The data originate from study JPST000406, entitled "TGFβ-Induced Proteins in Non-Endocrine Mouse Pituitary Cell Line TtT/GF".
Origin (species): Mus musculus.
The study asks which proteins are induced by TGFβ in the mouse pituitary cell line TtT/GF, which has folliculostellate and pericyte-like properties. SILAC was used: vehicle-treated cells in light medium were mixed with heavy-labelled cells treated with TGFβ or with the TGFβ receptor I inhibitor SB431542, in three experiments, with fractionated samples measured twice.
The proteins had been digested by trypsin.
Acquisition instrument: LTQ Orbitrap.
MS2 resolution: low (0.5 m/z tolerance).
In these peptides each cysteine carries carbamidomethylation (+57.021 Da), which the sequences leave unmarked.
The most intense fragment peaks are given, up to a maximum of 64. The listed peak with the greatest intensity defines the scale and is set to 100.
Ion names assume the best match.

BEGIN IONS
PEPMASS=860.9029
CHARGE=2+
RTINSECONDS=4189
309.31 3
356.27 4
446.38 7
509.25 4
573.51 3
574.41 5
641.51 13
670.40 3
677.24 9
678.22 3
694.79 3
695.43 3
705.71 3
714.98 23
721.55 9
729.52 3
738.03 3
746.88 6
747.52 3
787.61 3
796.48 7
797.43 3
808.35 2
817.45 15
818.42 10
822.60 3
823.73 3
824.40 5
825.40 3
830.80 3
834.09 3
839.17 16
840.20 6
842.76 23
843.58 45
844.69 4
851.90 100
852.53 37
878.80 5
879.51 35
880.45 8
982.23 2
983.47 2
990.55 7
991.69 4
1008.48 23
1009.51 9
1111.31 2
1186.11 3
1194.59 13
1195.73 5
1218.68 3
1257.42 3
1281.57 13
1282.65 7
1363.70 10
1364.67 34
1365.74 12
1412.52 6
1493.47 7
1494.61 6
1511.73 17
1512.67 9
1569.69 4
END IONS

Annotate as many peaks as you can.
851.90 precursor-H2O++, 879.51 y8, 1008.48 y9, 714.98 y12++, 1511.73 b12, 641.51 y11++, 1194.59 y10, 1281.57 y11, 1009.51 y9 iso1, 721.55 y6, 1512.67 b12 iso1, 880.45 y8 iso1, 1282.65 y11 iso1, 446.38 y4, 796.48 y13++, 990.55 y9-H2O, 1412.52 b11, 824.40 b6-H2O, 574.41 y5, 1195.73 y10 iso1, 991.69 y9-H2O iso1, 509.25 b4-H2O, 822.60 y7, 825.40 b6-H2O iso1, 695.43 b5-H2O, 309.31 y3, 1257.42 b10-H2O

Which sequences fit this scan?
EYFSWEGTFQHVGK[Label:13C(6)] (confident)

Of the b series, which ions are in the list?
b11 and b12.

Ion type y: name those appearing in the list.
y3, y4, y5, y6, y7, y8, y9, y10, y11, y12 and y13.

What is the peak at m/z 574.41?
Peak m/z 574.41 -> y5: the last 5 residues (QHVGK), charge 1+.